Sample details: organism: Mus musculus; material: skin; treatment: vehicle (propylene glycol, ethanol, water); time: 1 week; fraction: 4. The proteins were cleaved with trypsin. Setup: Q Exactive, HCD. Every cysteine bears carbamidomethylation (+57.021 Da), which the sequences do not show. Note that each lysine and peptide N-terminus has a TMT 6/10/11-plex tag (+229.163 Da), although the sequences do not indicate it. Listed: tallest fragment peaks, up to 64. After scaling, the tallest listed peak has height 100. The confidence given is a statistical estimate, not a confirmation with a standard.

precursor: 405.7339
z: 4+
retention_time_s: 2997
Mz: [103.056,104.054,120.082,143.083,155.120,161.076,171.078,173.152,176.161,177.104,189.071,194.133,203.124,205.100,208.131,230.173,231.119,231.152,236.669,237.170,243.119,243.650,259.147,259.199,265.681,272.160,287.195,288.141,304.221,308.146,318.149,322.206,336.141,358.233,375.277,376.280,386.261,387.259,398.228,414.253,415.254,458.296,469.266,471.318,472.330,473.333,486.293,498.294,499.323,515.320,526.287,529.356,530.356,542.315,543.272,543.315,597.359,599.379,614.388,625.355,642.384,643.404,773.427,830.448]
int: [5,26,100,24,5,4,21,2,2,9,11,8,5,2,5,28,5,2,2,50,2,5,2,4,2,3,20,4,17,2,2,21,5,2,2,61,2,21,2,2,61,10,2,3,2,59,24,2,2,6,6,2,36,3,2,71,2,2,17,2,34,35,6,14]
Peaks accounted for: 376.280 y1 | 473.333 y2 | 237.170 y2++ | 530.356 y3 | 265.681 y3++ | 643.404 y4 | 322.206 y4++ | 287.195 b1 | 415.254 b2 | 486.293 b3 | 543.315 b4 | 642.384 b5 | 773.427 b6 | 830.448 b7 | 398.228 b2-NH3 | 469.266 b3-NH3 | 526.287 b4-NH3 | 625.355 b5-NH3 | 259.199 a1 | 387.259 a2 | 458.296 a3 | 515.320 a4 | 614.388 a5 | 143.083 internal P[+15.9949]G-CO | 161.076 internal MG-CO | 171.078 internal P[+15.9949]G | 177.104 internal GF-CO | 189.071 internal MG | 203.124 internal VM-CO | 205.100 internal GF | 231.119 internal VM | 288.141 internal GVM | 318.149 internal GFP[+15.9949] | 336.141 internal MGF | 104.054 imm M | 120.082 imm F | 230.173 whole tag
Peptide call: GQAGVMGFP[+15.9949]GPK
Confidence in the match: 0.99
Modifications: oxidation on P9; Elemental formula: C67[13C]8H120N16[15N]2O19S; Calculated mass: 1618.8907 Da; Mass error: +9.7 ppm; Explained intensity: 90%; Source protein: Collagen alpha-1(I) chain (Col1a1, P11087); Residues: 564-575; Neutral mass: 1618.906 Da